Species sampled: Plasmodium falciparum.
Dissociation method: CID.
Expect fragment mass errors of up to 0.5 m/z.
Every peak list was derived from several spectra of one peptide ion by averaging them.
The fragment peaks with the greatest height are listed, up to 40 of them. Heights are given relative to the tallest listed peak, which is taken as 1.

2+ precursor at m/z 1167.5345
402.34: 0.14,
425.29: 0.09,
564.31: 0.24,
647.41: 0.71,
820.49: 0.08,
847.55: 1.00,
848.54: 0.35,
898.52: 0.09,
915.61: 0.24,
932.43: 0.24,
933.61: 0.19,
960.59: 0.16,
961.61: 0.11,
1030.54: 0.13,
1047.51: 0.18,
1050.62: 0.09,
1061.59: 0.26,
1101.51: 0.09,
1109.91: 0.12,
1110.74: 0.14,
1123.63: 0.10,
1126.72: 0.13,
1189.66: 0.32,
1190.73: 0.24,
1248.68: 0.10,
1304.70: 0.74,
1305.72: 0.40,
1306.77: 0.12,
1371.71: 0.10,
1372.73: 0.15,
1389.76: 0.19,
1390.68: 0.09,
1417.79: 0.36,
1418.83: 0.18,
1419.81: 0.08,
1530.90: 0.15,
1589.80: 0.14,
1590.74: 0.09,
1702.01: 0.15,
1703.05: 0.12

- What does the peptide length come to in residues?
  The peptide has 20 residues.

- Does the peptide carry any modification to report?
  Yes, record phosphorylation on S4.

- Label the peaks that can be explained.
  402.34 y3, 647.41 y5, 847.55 y7, 848.54 y7 M+1, 932.43 b9-H3PO4, 960.59 y8, 961.61 y8 M+1, 1030.54 b9, 1047.51 b10-H3PO4, 1061.59 y9, 1189.66 y10, 1190.73 y10 M+1, 1304.70 y11, 1305.72 y11 M+1, 1389.76 b13-H3PO4, 1390.68 b13-H3PO4 M+1, 1417.79 y12, 1418.83 y12 M+1, 1530.90 y13, 1589.80 b15-H3PO4, 1590.74 b15-H3PO4 M+1, 1702.01 y15, 1703.05 y15 M+1

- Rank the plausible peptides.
  YNGS[Phospho]MGNLIDQTITVMNLNR (confidence 99%)

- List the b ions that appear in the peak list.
  b9.

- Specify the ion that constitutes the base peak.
  m/z 847.55: y7, the last 7 residues (TVMNLNR), charge 1+.

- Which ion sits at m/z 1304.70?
  Peak at m/z 1304.70, assigned y11: the last 11 residues (DQTITVMNLNR), charge 1+.

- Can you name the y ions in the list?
  y3, y5, y7, y8, y9, y10, y11, y12, y13 and y15.